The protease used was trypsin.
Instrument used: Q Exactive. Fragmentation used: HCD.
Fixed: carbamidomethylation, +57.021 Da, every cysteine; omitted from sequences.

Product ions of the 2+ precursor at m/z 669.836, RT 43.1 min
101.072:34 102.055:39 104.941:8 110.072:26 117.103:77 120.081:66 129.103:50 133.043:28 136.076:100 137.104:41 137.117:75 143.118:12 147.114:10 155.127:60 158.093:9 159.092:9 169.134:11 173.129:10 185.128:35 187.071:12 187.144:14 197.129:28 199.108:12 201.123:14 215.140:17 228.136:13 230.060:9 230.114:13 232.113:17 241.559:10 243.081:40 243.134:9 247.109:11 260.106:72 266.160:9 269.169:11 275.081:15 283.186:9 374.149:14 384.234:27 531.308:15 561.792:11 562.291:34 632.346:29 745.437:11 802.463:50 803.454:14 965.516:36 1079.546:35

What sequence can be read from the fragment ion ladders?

The precursor m/z of 669.836 at charge 2+ translates to a neutral mass of 1337.657 Da.

The y ions, taken from the C-terminus, build up from water plus a proton (19.018):
y1 155.127: +136.109 = K(+8.01)
y2 283.186: +128.059 = Q
y3 384.234: +101.048 = T
y4 531.308: +147.074 = F
y5 632.346: +101.038 = T
y6 745.437: +113.091 = L/I
y7 802.463: +57.026 = G
y8 965.516: +163.053 = Y
y9 1079.546: +114.030 = N
Last y ion to MH+: 259.12 = possibly C(+57.02) + V, or K + M, or M + Q

Series: b; read from: N-terminus; start: a proton (1.007):
b2 260.106: +259.099 = possibly C(+57.02) + V, or M + Q
b3 374.149: +114.043 = N

So far the sequence reads [gap 259.099]NYGLTFTQK[Label:13C(6)15N(2)], with masses in place of the unread parts. L is written for L/I.

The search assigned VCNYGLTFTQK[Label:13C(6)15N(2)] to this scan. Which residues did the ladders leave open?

259.099: VC[Carbamidomethyl], 259.099 by calculation
Whole peptide: calculated 1337.653 Da, measured 1337.657.

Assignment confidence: 99%
Peaks accounted for:
101.072: imm. Q
120.081: imm. F
133.043: imm. C(cam)
136.076: imm. Y
137.117: y1-H2O
155.127: y1
187.144: LT-CO internal
197.129: LT-H2O internal
215.140: LT internal
230.114: TQ internal
232.113: a2
260.106: b2
266.160: y2-NH3
275.081: CN internal
283.186: y2
374.149: b3
384.234: y3
531.308: y4
632.346: y5
745.437: y6
802.463: y7
965.516: y8
1079.546: y9